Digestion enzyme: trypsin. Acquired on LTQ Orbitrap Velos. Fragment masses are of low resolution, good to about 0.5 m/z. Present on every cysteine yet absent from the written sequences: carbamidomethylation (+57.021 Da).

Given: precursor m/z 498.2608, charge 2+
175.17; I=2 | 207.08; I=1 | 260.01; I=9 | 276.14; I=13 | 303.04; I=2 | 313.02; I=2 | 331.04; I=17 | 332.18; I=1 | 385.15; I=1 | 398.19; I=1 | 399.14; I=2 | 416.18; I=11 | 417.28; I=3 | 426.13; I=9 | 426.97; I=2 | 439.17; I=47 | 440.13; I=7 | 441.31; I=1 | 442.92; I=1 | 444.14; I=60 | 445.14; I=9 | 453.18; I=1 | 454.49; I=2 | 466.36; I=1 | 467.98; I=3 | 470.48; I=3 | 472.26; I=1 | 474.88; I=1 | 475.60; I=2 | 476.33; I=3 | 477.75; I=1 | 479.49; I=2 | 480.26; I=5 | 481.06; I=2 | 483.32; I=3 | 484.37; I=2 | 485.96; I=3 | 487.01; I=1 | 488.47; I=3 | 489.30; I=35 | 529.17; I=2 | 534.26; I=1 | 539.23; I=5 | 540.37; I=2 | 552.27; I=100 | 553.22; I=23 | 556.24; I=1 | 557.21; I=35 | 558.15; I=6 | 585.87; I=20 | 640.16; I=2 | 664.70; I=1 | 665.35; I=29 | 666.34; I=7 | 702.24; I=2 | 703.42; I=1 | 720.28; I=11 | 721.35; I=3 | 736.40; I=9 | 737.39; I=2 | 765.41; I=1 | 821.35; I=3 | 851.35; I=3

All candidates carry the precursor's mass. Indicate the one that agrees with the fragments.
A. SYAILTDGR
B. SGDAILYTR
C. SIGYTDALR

The peptide is SGDAILYTR (B).

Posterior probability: 0.99
Peak identities: b3 260.01, y2 276.14, a4 303.04, b4-H2O 313.02, b4 331.04, a5 416.18, b5-H2O or y7++ 426.13, y3 439.17, y3 M+1 440.13, b5 444.14, b5 M+1 445.14, prec-H2O++ 489.30, a6 529.17, b6-H2O 539.23, b6-H2O M+1 540.37, y4 552.27, y4 M+1 553.22, b6 557.21, b6 M+1 558.15, y5 665.35, y5 M+1 666.34, b7 720.28, b7 M+1 721.35, y6 736.40, y6 M+1 737.39, b8 821.35, y7 851.35